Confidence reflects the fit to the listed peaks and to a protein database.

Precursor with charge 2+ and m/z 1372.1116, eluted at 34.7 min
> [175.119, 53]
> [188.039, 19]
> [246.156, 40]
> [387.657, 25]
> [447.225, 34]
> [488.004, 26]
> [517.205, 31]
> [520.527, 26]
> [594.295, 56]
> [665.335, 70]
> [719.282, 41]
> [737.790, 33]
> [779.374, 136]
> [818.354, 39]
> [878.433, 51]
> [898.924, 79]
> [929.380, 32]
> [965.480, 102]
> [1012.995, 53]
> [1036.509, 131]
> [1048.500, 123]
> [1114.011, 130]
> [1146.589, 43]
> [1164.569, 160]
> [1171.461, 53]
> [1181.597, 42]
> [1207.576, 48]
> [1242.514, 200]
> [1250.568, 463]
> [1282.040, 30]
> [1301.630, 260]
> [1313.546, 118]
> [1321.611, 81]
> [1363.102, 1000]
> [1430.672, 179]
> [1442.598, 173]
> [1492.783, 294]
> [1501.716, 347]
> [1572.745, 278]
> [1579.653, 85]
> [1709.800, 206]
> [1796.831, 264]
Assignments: 175.12 [y1+]; 246.16 [y2+]; 447.23 [y4+]; 517.21 [b5+]; 594.30 [y5+]; 665.34 [y6+]; 719.28 [b7+]; 779.37 [y7+]; 818.35 [b8+]; 878.43 [y8+]; 898.92 [y17++]; 929.38 [b9-H2O+]; 965.48 [y9+]; 1013.00 [y19++]; 1036.51 [y10+]; 1048.50 [y20++]; 1114.01 [y21++]; 1164.57 [y11+]; 1171.46 [b11+]; 1242.51 [b12+]; 1250.57 [y23++]; 1301.63 [y12+]; 1313.55 [b13+]; 1363.10 [precursor-H2O++]; 1430.67 [y13+]; 1442.60 [b14+]; 1501.72 [y14+]; 1572.75 [y15+]; 1579.65 [b15+]; 1709.80 [y16+]; 1796.83 [y17+]
Matches:
1) GADSWMAVESHAAEHQASVNAFSNAR	almost certain
Modifications: none | Molecular formula: C115H171N37O40S | Calculated mass: 2742.2205 Da | Error: -4.3 ppm | Intensity explained: 88% | Protein match: (thale cress) hypothetical protein (AXX17_At5g56720, A0A178UDG0) | Residues: 208-233 | Taxon: Arabidopsis thaliana | Measured neutral mass: 2742.209 Da | Residues the ladder does not order: G1-D3, S4-W5, S23-N24

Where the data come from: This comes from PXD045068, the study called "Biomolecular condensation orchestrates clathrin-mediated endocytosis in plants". Origin (species): Arabidopsis thaliana. Sample details: strain: PSB-D; material: cell suspension culture. Proteolysis was carried out with trypsin. Run on Q Exactive.